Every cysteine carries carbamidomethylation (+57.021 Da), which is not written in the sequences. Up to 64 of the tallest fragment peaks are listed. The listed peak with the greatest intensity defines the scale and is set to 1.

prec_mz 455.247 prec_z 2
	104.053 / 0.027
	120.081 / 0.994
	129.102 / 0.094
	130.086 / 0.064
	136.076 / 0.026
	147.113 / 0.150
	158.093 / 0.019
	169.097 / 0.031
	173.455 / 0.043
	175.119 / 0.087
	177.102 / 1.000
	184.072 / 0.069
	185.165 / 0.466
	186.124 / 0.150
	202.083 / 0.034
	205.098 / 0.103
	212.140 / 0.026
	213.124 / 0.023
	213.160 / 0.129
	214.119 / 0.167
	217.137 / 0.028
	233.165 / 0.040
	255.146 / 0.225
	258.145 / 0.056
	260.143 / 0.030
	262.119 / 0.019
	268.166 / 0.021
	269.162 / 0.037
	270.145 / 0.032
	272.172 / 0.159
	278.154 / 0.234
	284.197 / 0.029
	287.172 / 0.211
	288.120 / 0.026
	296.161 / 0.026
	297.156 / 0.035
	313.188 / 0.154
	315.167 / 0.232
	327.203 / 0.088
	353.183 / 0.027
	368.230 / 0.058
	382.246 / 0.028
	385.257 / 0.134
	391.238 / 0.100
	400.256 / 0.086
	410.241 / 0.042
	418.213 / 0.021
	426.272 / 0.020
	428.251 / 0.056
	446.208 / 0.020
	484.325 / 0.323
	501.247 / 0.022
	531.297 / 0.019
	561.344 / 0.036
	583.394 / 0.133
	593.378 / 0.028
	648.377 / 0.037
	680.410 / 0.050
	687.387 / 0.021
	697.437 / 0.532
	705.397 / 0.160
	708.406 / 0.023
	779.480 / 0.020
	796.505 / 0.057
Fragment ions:
- y1 +K, 147.113
- y2 +M, 278.154
- y3 +I, 391.238
- y5 +GL, 561.344
- y6 +S, 648.377
- y7 +G, 705.397
- b2 +GF, 205.098
- b3 +G, 262.119
- y1-H2O, 129.102
- y1-NH3, 130.086
- y2-H2O, 260.143
- y7-H2O, 687.387
- b6-H2O, 501.247
- a2, 177.102
- int. GSG-H2O, 184.072
- int. GSG, 202.083
- int. SGL, 258.145
- int. GLI, 284.197
- int. GSGL, 315.167
- imm. M, 104.053
- imm. F, 120.081
Sequence: GFGSGLIMK
Confidence: 99%
Mods: none; Molecular formula: C41H68N10O11S; Explained intensity: 47%; Protein match: Protein RecA (recA, Q8RFY0); Protein positions: 34-42; Protein's organism: Fusobacterium nucleatum

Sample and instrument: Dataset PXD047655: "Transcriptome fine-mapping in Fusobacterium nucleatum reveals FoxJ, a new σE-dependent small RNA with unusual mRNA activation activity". The sample derives from Fusobacterium nucleatum subsp. nucleatum ATCC 23726. Sample conditions: strain: ATCC 23726; material: cells; genome: NZ_CP028109.1. Digestion was done with trypsin. The peptide ions were fragmented by HCD; the mass spectrometer was Orbitrap Fusion.